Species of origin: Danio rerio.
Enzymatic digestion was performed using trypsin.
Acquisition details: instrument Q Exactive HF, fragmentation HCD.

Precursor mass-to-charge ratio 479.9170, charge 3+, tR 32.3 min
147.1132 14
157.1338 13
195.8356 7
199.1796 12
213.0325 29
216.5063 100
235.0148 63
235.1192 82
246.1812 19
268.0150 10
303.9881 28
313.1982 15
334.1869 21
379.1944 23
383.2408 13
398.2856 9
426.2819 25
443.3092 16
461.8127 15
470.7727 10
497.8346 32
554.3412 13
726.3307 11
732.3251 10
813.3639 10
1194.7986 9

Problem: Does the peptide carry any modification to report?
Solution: No, none.

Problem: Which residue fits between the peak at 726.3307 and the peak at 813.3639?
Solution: Peak-to-peak difference 87.0332; matches serine (S), residue mass 87.0320.

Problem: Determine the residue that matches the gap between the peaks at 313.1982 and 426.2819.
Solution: The gap comes to 113.0837. The residue that fits is leucine or isoleucine (L/I), residue mass 113.0841.

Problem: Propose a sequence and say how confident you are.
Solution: RVGIQASDSDYVK
Posterior probability: 0.99

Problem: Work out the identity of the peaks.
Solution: 426.2819 = b_4 | 246.1812 = y_2 | 313.1982 = b_3 | 147.1132 = y_1 | 554.3412 = b_5 | 726.3307 = y_6 | 813.3639 = y_7 | 398.2856 = a_4

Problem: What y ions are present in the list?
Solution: y1, y2, y6 and y7.

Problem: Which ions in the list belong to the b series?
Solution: b3, b4 and b5.

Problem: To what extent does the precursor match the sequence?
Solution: Against the calculated m/z of 479.9159, the error is +2.2 ppm.